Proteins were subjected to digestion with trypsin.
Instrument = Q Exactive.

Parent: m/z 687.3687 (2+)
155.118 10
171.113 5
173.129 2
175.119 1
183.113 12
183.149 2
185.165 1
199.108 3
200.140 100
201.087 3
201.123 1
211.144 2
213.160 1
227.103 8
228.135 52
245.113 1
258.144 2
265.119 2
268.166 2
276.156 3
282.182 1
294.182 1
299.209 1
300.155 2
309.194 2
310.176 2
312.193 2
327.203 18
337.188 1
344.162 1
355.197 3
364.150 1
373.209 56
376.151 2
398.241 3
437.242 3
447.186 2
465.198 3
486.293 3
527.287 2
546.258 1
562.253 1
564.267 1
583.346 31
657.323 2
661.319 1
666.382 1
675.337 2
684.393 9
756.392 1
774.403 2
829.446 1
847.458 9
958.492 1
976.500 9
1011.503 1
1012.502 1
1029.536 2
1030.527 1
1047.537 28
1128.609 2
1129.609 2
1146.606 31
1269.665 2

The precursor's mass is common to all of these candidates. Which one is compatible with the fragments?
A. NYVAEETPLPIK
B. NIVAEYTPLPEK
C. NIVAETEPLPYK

Answer B: NIVAEYTPLPEK.

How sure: high, 99%
Fragment annotation: 171.113 VA internal | 183.149 PL-28 internal | 185.165 IV-28 internal | 199.108 TP internal | 200.140 a2 | 201.087 AE internal | 211.144 PL internal | 213.160 IV internal | 227.103 PE internal | 228.135 b2 | 258.144 y2-18 | 265.119 YT internal | 276.156 y2 | 294.182 TPL-18 internal | 299.209 a3 | 300.155 VAE internal | 309.194 b3-18 | 310.176 b3-17 | 312.193 TPL internal | 327.203 b3 | 355.197 y3-18 | 364.150 AEY internal | 373.209 y3 | 398.241 b4 | 437.242 PLPE internal | 465.198 AEYT internal | 486.293 y4 | 527.287 b5 | 583.346 y5 | 666.382 y6-18 | 684.393 y6 | 829.446 y7-18 | 847.458 y7 | 958.492 y8-18 | 976.500 y8 | 1029.536 y9-18 | 1047.537 y9 | 1146.606 y10